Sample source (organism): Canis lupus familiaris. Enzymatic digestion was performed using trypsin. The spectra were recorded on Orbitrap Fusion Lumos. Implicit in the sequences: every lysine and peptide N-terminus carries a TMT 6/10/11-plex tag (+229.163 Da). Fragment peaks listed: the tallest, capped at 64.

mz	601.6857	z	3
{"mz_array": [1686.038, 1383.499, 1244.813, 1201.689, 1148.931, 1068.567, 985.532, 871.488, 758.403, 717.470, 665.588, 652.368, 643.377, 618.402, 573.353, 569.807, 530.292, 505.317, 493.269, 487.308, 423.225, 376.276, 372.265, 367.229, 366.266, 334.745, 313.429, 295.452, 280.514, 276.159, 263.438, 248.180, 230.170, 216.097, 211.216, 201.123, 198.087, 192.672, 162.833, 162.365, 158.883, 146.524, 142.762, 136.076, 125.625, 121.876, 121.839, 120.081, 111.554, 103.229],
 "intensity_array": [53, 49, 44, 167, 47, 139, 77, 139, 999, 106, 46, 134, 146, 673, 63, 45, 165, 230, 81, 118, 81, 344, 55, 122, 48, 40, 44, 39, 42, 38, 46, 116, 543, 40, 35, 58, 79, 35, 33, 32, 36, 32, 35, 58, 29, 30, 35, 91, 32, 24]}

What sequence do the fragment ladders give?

The neutral mass calculated from the precursor m/z 601.6857 and charge 3+ is 1802.035 Da.

Reading the y ions from the C-terminus, with water plus a proton (19.018) as the start:
y1 376.276: +357.258 = K(+229.16)
y2 505.317: +129.041 = E
y3 618.402: +113.085 = L/I
y4 717.470: +99.068 = V
From the end of the y ladder to the whole peptide (MH+): 1085.57 = an open gap

b series from the N-terminal end, starting value H+ (1.007):
b1 367.229: +366.222 = H with the terminal +229.16
b2 530.292: +163.063 = Y
b3 643.377: +113.085 = L/I
b4 758.403: +115.026 = D
b5 871.488: +113.085 = L/I
b6 985.532: +114.044 = N

The complement of y 717.470 lies 101.05 from b 985.532: T

The spectrum matches HYLDINTVLEK, whose calculated mass is 1802.034 Da. Caveat: nothing in these steps tells L from I.

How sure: 99%
Peak assignments: [(758.403, "b4"), (618.402, "y3"), (230.170, "tag ion"), (376.276, "y1"), (505.317, "y2"), (530.292, "b2"), (643.377, "b3"), (871.488, "b5"), (1068.567, "b7-H2O"), (367.229, "b1"), (487.308, "y2-H2O"), (717.470, "y4"), (493.269, "b6^2"), (198.087, "internal NT-H2O"), (985.532, "b6"), (136.076, "Y immonium"), (201.123, "internal TV"), (216.097, "internal NT")]